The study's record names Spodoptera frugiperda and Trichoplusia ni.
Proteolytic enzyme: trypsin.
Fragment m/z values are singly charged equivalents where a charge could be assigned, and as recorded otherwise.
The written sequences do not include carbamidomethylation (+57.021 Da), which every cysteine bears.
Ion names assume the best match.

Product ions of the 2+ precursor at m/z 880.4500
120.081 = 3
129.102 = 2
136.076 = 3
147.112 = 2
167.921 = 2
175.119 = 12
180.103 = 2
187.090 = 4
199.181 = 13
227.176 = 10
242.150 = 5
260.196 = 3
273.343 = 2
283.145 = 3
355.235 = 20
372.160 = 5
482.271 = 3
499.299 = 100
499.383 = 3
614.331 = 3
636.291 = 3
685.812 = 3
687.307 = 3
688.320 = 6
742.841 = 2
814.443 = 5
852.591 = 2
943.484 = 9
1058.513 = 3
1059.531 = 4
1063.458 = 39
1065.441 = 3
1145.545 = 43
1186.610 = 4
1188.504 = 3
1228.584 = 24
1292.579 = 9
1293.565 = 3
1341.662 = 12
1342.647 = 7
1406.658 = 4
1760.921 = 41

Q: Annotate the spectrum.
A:
y1 +R	175.119
y4 +PNI	499.299
y5 +D	614.331
y7 +SL	814.443
y8 +E	943.484
y9 +D	1058.513
y10 +S	1145.545
y11 +M(+15.99)	1292.579
b2 +LL	227.176
b3 +Q	355.235
y4-NH3	482.271
y11-CH4SO	1228.584
y12-CH4SO	1341.662
a2	199.181
int(LQ)	242.150

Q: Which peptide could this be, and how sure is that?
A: LLQLM(+15.99)SDESLDPNIR
Confidence in the match: 99%
Alternatives: none

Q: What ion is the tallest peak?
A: Peak at m/z 499.299, assigned y4: the last 4 residues (PNIR), charge 1+.

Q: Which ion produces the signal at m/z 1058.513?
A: Ion y9 is the peak at m/z 1058.513: the last 9 residues (DESLDPNIR), charge 1+.

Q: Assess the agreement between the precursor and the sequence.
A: Against the calculated m/z of 880.4484, the error is +1.8 ppm.